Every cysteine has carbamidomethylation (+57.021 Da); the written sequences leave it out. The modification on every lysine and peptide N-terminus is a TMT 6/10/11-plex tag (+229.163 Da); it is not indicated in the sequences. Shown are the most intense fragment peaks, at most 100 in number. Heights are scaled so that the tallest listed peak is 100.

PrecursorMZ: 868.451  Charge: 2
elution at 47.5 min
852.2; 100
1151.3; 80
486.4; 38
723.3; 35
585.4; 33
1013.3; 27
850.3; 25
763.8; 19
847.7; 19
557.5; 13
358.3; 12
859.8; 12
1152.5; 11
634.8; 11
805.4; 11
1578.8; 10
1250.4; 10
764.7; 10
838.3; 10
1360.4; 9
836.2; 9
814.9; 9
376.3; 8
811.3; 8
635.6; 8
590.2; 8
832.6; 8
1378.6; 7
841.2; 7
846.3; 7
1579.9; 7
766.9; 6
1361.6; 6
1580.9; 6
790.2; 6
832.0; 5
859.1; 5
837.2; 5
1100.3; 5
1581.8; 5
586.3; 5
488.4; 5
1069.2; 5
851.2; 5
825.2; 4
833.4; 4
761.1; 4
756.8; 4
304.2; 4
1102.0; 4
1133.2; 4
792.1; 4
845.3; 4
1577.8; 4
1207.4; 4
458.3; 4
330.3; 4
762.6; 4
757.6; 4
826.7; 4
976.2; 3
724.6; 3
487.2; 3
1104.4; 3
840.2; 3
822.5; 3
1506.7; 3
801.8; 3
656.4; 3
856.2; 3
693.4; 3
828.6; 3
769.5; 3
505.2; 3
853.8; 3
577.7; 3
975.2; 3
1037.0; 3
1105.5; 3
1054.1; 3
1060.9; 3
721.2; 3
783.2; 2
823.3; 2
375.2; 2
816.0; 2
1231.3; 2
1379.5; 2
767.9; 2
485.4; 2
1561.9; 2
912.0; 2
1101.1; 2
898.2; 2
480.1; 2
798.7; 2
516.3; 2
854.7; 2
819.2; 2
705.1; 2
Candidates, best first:
- QQVPSEDSMEK - 0.99
Modified residues: only the fixed ones
Chemical formula: C67[13C]8H124N16[15N]2O26S
Calculated mass: 1734.8864 Da
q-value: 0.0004
Source protein: Kinesin-like protein KIF20A (KIF20A, O95235)
Residues: 54-64
Order taken from the database: P4-S5
Interpreted peaks:
  358.3 b1+ or y1-H2O+
  376.3 y1+
  458.3 a2+
  486.4 b2+
  505.2 y2+
  557.5 a3+
  585.4 b3+
  586.3 b3+ isotope
  723.3 y4+
  769.5 b5+
  838.3 y5+
  1013.3 b7+
  1100.3 b8+
  1151.3 y8+
  1152.5 y8+ isotope
  1250.4 y9+
  1360.4 b10+
  1378.6 y10+
  1379.5 y10+ isotope

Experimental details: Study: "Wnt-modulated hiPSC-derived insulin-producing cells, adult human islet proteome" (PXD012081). Origin (species): Homo sapiens. Recorded for this sample: run type: fraction series; material: hiPSC-derived pancreatic endocrine cells and adult pancreatic islets (mixed in TMT pool); extract: basic pH reversed-phase peptide fraction. Digestion was done with trypsin. Fragmentation was carried out by CID, with Orbitrap Fusion as the instrument. Fragment masses are of low resolution, good to about 0.5 m/z.